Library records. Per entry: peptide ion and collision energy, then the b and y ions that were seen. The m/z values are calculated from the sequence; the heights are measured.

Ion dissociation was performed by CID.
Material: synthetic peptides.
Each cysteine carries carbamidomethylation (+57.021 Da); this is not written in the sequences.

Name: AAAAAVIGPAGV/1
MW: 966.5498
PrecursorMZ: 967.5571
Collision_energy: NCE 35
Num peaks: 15
285.156 2 b4
343.198 6 y4
356.193 11 b5
400.219 19 y5
455.261 45 b6
513.303 67 y6
568.345 100 b7
612.372 19 y7
625.367 71 b8
683.409 7 y8
722.420 6 b9
754.446 7 y9
793.457 51 b10
825.483 6 y10
850.478 59 b11

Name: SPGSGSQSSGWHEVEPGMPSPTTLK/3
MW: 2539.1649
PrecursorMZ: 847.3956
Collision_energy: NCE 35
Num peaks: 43
329.146 2 b4
386.167 1 b5
437.739 2 y8++
514.776 12 y10++
559.345 5 y5
578.244 8 b12++
579.297 2 y11++
601.258 4 b7
628.831 4 y12++
642.766 19 b13++
646.377 2 y6
688.290 2 b8
692.300 27 b14++
693.353 5 y13++
743.430 51 y7
756.821 96 b15++
761.882 10 y14++
775.322 2 b9
805.348 5 b16++
832.343 1 b10
833.858 3 b17++
874.470 5 y8
883.433 5 y16++
899.378 27 b18++
926.949 7 y17++
931.492 8 y9
970.465 13 y18++
991.421 4 b20++
1018.422 3 b11
1028.544 100 y10
1034.494 5 y19++
1078.010 13 y20++
1106.521 26 y21++
1140.995 4 b23++
1150.037 11 y22++
1155.481 3 b12
1157.587 24 y11
1178.547 28 y23++
1197.537 5 b24++
1256.656 11 y12
1383.592 3 b14
1385.698 5 y13
1512.635 9 b15

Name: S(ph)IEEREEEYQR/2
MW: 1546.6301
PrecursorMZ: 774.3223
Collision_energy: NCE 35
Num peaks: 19
303.178 2 y2
410.132 1 b3
412.663 2 b6++
466.241 30 y3
505.239 34 y7++
539.175 2 b4
541.706 2 b8++
569.760 67 y8++
595.283 19 y4
634.281 52 y9++
690.823 100 y10++
695.276 2 b5
724.326 25 y5
824.319 2 b6
853.369 8 y6
953.361 7 b7
1082.404 12 b8
1245.467 2 b9
1373.526 4 b10

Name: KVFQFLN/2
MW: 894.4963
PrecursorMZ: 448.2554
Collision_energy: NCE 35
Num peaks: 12
133.061 15 y1
228.171 6 b2
246.145 7 y2
325.687 3 b5++
375.239 12 b3
382.229 10 b6++
393.213 21 y3
503.298 24 b4
521.272 12 y4
650.366 16 b5
668.340 13 y5
763.450 100 b6